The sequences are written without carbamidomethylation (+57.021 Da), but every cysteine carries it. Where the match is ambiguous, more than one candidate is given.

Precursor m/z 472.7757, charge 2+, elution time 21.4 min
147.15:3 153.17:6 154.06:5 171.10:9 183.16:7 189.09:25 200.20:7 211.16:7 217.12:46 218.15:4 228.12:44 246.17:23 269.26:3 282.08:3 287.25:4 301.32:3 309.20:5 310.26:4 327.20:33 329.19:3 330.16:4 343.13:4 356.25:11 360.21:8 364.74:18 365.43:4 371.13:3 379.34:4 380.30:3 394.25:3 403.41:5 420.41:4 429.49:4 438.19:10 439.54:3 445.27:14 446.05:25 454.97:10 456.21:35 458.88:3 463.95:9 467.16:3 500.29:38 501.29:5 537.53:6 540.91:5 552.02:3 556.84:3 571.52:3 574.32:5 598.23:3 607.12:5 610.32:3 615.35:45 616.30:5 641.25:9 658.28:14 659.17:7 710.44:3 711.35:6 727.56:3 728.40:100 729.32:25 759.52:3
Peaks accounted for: 153.17 -> y1+ | 287.25 -> y2+ | 500.29 -> y4+ | 615.35 -> y5+ | 728.40 -> y6+ | 364.74 -> y6++ | 217.12 -> b2+ | 330.16 -> b3+ | 445.27 -> b4+ | 658.28 -> b6+ | 269.26 -> y2-H2O+ | 710.44 -> y6-H2O+ | 641.25 -> b6-NH3+ | 189.09 -> a2+ | 463.95 -> precursor-H2O++ | 501.29 -> y4+ isotope | 616.30 -> y5+ isotope | 659.17 -> b6+ isotope | 729.32 -> y6+ isotope
Best hit: SEIDNVK(+6)K(+6) (0.99)
PTMs: a heavy SILAC label on K7 and a heavy SILAC label on K8; Chemical formula: C27[13C]12H69N11O15; Theoretical neutral mass: 943.5377 Da; Mass error: -0.9 ppm; Matched intensity: 52%; Cleavages seen: 5 of 7; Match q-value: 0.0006; Stretches of unproven order: S1-E2, N5-V6

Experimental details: The specimen is from Mus musculus. Sample conditions: treatment: pulsed SILAC heavy lysine diet. Proteins were digested with trypsin. Ions fragmented via CID. Fragment masses are of low resolution, good to about 0.5 m/z.